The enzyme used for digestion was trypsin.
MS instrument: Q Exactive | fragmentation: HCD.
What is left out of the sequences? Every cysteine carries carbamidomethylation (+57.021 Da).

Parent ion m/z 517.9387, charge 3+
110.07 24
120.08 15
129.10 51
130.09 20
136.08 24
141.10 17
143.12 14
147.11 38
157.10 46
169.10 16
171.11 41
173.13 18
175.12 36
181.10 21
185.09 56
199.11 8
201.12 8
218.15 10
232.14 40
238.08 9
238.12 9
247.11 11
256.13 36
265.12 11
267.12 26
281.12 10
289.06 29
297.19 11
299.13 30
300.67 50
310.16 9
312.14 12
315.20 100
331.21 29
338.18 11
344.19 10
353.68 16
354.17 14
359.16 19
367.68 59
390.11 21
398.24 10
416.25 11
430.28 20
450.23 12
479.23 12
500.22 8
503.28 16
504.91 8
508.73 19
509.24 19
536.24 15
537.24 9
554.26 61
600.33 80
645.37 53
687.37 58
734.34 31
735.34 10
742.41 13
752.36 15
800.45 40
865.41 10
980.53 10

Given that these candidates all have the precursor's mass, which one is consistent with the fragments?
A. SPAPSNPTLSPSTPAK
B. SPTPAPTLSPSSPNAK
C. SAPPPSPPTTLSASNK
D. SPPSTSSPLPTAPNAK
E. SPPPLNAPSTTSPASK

A, sequence SPAPSNPTLSPSTPAK.

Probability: 99%
Peaks accounted for:
mz,ion
129.10,y1-H2O
130.09,y1-NH3
141.10,int. PA-CO
147.11,y1
157.10,a2
169.10,int. PA
171.11,int. PT-CO
181.10,int. PT-H2O
185.09,b2
199.11,int. PT
201.12,y2-NH3
218.15,y2
238.12,b3-H2O
256.13,b3
281.12,int. PSN-H2O
297.19,y3-H2O
299.13,int. PSN
300.67,y6^2
315.20,y3
344.19,y7^2
398.24,y4-H2O
416.25,y4
503.28,y5
536.24,b6-H2O
537.24,b6-NH3
554.26,b6
600.33,y6
687.37,y7
734.34,b8-H2O
735.34,b8-NH3
752.36,b8
800.45,y8
980.53,y10-H2O